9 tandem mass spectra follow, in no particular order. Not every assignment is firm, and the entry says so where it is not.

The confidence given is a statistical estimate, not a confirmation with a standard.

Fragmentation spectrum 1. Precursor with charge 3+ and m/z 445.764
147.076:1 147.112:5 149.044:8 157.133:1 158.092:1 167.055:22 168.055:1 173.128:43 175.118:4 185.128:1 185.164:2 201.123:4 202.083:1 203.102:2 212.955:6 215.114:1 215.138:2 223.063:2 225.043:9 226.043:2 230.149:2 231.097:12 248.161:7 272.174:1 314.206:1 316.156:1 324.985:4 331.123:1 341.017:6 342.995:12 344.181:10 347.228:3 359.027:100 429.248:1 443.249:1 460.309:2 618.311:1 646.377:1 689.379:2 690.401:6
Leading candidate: no reliable match

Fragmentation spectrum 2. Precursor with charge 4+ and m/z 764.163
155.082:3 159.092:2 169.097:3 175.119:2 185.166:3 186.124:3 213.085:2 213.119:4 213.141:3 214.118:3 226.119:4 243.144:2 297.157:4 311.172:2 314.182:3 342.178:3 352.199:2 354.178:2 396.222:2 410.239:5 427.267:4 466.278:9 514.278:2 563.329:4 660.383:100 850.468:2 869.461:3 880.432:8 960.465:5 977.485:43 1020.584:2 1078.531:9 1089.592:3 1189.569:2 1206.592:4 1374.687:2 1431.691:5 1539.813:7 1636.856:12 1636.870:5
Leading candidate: LAGGGVLGPAGLGPAQTPPYRPGPPDPPPPPR [0.90]
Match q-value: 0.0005
Fragment matches: internal GP 155.082; internal PA 169.097; y1 175.119; internal PD 213.085; internal GGV 214.118; internal GPA 226.119; internal PAQ 297.157; y3-NH3 352.199; internal GPAQ 354.178; internal PAGLG 396.222; y4 466.278; internal PPYR 514.278; y5 563.329; y6 660.383; y16²⁺ 869.461; b13 1020.584; y14 1539.813; y15 1636.856

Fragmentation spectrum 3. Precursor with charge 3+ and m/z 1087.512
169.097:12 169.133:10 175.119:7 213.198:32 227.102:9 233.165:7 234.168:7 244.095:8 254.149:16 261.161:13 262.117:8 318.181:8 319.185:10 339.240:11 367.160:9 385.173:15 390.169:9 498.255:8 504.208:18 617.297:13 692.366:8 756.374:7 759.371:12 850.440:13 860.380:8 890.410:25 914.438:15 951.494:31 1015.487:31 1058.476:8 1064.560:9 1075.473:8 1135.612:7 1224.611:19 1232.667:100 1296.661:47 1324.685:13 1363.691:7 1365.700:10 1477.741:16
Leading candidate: NEPEYNISQPGTEIFNMPAITGTGLM[Oxidation]TYR [0.90]
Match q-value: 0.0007
Fragment matches: y1 175.119; b2 244.095; internal PGTE 385.173; internal PEY 390.169; internal PGTEI 498.255; internal PEYN 504.208; internal PEYNI 617.297; y6 756.374; y8-CH4SO 850.440; b7 860.380; y8 914.438; y9-CH4SO 951.494; y9 1015.487; b9 1075.473; y11-CH4SO 1135.612; y12-CH4SO 1232.667; y12 1296.661; y14-CH4SO 1477.741

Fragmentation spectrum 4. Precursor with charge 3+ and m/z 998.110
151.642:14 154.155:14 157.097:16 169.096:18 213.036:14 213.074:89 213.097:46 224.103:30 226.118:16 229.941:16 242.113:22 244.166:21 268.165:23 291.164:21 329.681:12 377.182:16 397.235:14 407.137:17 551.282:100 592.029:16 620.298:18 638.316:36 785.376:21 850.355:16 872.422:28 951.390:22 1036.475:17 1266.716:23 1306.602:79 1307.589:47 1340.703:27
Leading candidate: SMPAVM[Oxidation]MQNYPGSYLPSSYSFSPYGSK [0.25]; else SMPAVMM[Oxidation]QNYPGSYLPSSYSFSPYGSK [0.25]; else SM[Oxidation]PAVMMQNYPGSYLPSSYSFSPYGSK [0.10]; else another sequence or form [0.40]
Fragment matches for the leading candidate: internal PGS-H2O 224.103; internal PGS 242.113; internal PAV 268.165; y3 291.164; y5 551.282; y6-H2O 620.298; y6 638.316; y7 785.376; y8 872.422; y12 1306.602

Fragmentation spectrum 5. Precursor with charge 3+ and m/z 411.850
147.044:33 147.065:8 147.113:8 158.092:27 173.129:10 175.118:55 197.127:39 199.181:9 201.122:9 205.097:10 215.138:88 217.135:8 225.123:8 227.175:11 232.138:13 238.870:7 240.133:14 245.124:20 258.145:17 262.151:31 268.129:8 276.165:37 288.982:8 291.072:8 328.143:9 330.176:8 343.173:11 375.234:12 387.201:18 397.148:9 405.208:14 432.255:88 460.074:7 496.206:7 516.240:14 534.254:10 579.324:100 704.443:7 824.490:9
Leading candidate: no peptide assigned

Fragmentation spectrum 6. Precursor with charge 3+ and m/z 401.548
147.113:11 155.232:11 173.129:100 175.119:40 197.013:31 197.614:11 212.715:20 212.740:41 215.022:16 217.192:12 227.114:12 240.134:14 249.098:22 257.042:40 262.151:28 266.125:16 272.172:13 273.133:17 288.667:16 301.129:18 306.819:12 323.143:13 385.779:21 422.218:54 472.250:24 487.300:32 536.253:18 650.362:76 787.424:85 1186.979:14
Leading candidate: SISQHYSKPR [0.90]
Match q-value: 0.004
Fragment matches: a2 173.129; y1 175.119; internal QH 266.125; y2 272.172; internal HY-CO 273.133; internal HY 301.129; y4 487.300; b5-NH3 536.253; y5 650.362; y6 787.424

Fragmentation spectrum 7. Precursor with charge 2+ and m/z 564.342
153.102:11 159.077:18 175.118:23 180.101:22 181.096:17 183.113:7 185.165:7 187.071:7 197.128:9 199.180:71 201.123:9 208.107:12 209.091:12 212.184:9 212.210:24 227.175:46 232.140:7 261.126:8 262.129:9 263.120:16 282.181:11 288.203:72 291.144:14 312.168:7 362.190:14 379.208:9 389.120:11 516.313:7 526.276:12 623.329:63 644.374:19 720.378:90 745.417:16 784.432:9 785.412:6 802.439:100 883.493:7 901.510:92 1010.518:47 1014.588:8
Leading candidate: LLKQLEDIR [0.35]; else another sequence or form [0.65]
Fragment matches: y1 175.118; a2 199.180; b2 227.175; y2 288.203; y7-H2O 883.493; y7 901.510; y8 1014.588

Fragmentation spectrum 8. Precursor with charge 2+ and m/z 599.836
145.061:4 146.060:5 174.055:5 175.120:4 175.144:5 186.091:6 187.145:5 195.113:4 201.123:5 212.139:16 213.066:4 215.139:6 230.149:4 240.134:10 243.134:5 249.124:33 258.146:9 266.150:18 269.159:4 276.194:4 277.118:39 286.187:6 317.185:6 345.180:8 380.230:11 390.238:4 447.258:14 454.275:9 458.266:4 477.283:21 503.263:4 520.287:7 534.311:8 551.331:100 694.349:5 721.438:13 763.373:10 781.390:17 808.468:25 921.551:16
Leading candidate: none found

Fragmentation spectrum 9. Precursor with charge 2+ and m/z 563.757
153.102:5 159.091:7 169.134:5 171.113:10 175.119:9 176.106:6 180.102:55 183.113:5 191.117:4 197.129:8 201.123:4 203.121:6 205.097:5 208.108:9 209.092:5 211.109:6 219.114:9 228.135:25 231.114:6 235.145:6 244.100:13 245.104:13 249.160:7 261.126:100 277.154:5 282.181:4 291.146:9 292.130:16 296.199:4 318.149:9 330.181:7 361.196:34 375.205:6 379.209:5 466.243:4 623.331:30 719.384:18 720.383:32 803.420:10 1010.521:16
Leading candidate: not identified

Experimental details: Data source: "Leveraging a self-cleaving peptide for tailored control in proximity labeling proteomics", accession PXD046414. Derived from Homo sapiens. Proteolytic enzyme: trypsin. Spectra were acquired on Q Exactive HF. Where isotope peaks gave a fragment's charge, it was converted to its singly charged m/z.